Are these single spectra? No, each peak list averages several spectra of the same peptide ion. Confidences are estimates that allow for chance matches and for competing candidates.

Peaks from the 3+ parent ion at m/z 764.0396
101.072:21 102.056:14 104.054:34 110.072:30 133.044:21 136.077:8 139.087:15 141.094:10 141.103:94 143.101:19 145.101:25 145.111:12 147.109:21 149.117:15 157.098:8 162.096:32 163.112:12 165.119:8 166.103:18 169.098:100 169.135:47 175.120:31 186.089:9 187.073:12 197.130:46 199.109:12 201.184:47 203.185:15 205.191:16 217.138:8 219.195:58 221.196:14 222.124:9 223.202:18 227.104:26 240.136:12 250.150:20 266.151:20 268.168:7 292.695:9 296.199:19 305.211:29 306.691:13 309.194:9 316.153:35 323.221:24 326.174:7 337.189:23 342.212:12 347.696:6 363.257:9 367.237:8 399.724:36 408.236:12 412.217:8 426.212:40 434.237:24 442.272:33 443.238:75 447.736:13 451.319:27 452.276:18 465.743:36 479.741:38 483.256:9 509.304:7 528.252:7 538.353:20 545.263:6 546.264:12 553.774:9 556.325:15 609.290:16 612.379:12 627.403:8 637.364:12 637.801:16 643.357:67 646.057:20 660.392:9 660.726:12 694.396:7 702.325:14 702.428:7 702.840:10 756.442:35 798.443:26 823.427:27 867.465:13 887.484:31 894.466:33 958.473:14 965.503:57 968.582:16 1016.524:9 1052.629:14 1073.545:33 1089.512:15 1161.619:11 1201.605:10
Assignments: Q immonium = 101.072 | E immonium = 102.056 | M immonium = 104.054 | H immonium = 110.072 | C(cam) immonium = 133.044 | y_1 = 175.120 | y_4^2 = 222.124 | b_2^2 = 250.150 | internal LPG = 268.168 | tag ion = 305.211 | b_3^2 = 306.691 | b_4^2 = 342.212 | b_5^2 = 399.724 | y_4-NH3 = 426.212 | b_1 = 442.272 | y_4 = 443.238 | b_6^2 = 479.741 | b_7^2 = 545.263 | y_5 = 556.325 | b_8^2 = 609.290 | b_3 = 612.379 | b_9^2 = 637.801 | y_6 = 643.357 | b_10^2 = 702.325 | y_7 = 756.442 | b_5 = 798.443 | y_8 = 887.484 | b_6 = 958.473 | y_9 = 1016.524 | y_10 = 1073.545 | b_7 = 1089.512 | y_11 = 1201.605
Top hit: (+304.21)-HGLADC(+57.02)MQGEMISLPGNR
Posterior probability: 99%
Cleavages seen: 15 of 17
Protein: ATP synthase subunit alpha (atpA, P0ABB0)
Position in protein: 42-59
Taxon: Escherichia coli
Order not fixed by the main ion series: P15-N17

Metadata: The sample is from Escherichia coli. Peptide fragmentation: HCD.